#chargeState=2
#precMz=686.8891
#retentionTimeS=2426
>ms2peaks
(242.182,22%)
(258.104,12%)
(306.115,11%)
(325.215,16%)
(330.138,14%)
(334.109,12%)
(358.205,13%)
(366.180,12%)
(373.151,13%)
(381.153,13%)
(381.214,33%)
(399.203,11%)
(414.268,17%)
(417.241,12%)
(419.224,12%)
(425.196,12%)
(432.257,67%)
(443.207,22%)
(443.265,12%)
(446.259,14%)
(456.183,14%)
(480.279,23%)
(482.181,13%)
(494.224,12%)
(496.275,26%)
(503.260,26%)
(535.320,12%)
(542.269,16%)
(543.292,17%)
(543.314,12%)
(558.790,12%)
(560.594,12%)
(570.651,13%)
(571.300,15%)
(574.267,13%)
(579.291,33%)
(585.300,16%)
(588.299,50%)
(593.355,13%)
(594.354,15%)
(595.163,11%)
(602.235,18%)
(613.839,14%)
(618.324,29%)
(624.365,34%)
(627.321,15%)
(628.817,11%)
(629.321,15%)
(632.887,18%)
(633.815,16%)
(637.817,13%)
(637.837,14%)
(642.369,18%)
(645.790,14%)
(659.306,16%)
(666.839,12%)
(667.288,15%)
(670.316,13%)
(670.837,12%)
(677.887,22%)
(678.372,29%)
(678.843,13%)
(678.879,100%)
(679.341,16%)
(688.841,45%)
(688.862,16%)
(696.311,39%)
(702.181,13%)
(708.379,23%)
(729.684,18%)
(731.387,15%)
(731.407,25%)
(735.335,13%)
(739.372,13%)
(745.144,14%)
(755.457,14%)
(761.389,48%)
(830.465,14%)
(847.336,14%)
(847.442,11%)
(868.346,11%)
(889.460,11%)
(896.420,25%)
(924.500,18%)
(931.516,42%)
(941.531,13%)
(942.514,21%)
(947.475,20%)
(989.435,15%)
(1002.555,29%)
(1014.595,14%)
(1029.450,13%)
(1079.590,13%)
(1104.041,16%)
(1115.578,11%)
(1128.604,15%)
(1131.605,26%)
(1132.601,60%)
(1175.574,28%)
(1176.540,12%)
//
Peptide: KLEATVIGEWVK, probability 99%
Calculated monoisotopic mass: 1371.7762 Da; Error: -9.1 ppm
Labelled peaks:
432.26	y_3
931.52	y_8
624.37	b_6-H2O
618.32	y_5
678.37	precursor-NH3++
1002.56	y_9
1131.61	y_10
731.41	y_6
242.18	b_2
677.89	precursor-H2O++
924.50	b_9-NH3
642.37	b_6
543.29	y_4-H2O
755.46	b_7
613.84	b_11++
830.47	y_7
373.15	int GEW
941.53	b_9
543.31	b_5

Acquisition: Experimental condition: organism: Macaca fascicularis; material: sperm. Protease used: trypsin. Instrument = timsTOF Pro.